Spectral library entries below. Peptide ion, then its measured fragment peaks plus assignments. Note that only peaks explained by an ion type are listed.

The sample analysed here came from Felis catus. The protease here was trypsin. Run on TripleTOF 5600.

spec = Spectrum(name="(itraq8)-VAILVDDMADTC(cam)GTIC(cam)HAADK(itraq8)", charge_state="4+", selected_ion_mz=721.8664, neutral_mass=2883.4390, mz_values=np.array([104.052, 110.071, 185.166, 213.162, 262.087, 270.106, 298.101, 301.097, 319.108, 328.186, 330.130, 376.284, 404.277, 451.321, 475.319, 560.411, 566.352, 588.403, 637.389, 673.492, 701.490, 708.427, 800.548, 845.475, 915.587, 1005.507, 1030.622, 1196.566, 1276.662, 1436.705, 1537.758, 1634.769, 1652.776, 1723.826]), intensity_values=np.array([844, 519, 574, 441, 483, 385, 624, 643, 698, 441, 1479, 587, 4082, 2852, 7852, 1294, 1093, 10000, 1208, 514, 5760, 1608, 709, 1593, 422, 1755, 3354, 569, 689, 881, 698, 464, 1175, 991]), assignment=["Imm-M", "Imm-H", "internal LV-CO", "internal LV", "internal TC(cam)", "internal C(cam)H-CO", "internal C(cam)H", "internal TC(cam)G-H2O", "internal TC(cam)G", "internal LVD", "internal VDD", "a1", "b1", "y1", "b2", "a3", "y2", "b3", "y3", "a4", "b4", "y4", "b5", "y5", "b6", "y6", "b7", "y19-H2O++", "y9", "y10", "y11", "y12-H2O", "y12", "y13"])
Confidence: 0.99

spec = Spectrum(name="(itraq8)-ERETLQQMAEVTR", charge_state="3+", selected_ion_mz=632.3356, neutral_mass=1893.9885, mz_values=np.array([101.071, 104.053, 112.086, 158.093, 175.118, 201.086, 201.123, 259.142, 276.167, 375.233, 410.730, 434.249, 504.282, 531.299, 573.321, 575.320, 590.352, 691.400, 702.371, 706.341, 803.430, 816.417, 817.375, 820.449, 834.401, 905.536, 916.510, 933.537, 945.437, 962.469, 1033.596, 1044.545, 1061.597, 1075.559, 1161.656, 1172.631, 1176.594, 1189.651, 1287.653, 1292.700, 1305.654, 1320.685, 1374.712, 1391.715, 1461.774, 1520.767, 1895.000]), intensity_values=np.array([911, 668, 908, 1948, 4597, 1383, 868, 3340, 1466, 2952, 1226, 2466, 1863, 2974, 916, 5273, 746, 707, 2067, 3464, 3165, 1218, 2458, 1187, 2891, 1426, 1187, 793, 1426, 1700, 3911, 746, 2996, 1376, 1379, 982, 1021, 6162, 904, 689, 1144, 2094, 734, 1810, 1003, 1776, 10000]), assignment=["Imm-Q", "Imm-M", "Imm-R-NH3", "y1-NH3", "y1", "internal AE", "internal VT", "y2-NH3", "y2", "y3", "b4++", "b1", "y4", "b6++", "b2-NH3", "y5", "b2", "a3", "b3-NH3", "y6", "b4-NH3", "y7-H2O", "y7-NH3", "b4", "y7", "a5", "b5-NH3", "b5", "y8-NH3", "y8", "a6", "b6-NH3", "b6", "y9", "a7", "b7-NH3", "y10", "b7", "y11-H2O", "a8", "y11", "b8", "b9-NH3", "b9", "y12", "b10", "parent"])
Confidence: 0.99